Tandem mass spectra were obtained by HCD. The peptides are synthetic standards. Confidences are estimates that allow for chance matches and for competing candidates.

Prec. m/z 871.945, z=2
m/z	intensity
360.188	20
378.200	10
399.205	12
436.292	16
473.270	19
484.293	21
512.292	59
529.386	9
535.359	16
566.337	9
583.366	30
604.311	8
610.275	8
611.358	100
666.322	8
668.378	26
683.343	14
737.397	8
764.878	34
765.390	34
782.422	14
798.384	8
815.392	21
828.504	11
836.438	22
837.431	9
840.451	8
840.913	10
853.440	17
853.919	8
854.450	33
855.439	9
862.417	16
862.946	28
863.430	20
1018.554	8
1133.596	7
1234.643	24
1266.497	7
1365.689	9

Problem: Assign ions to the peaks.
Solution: b3-H2O+ = 360.188, b3+ = 378.200, y4+ = 529.386, y11++ = 683.343, y12++ = 764.878, y13++ = 815.392, prec-H2O++ = 862.946, prec-NH3++ = 863.430, y8+ = 1018.554, y9+ = 1133.596, y10+ = 1234.643, y11+ = 1365.689

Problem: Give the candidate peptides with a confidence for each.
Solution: ITYMTDSC[+57.0215]LEKLLR [almost certain, 99%]

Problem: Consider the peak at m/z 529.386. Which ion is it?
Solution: m/z 529.386 is y4+: the last 4 residues (KLLR), charge 1+.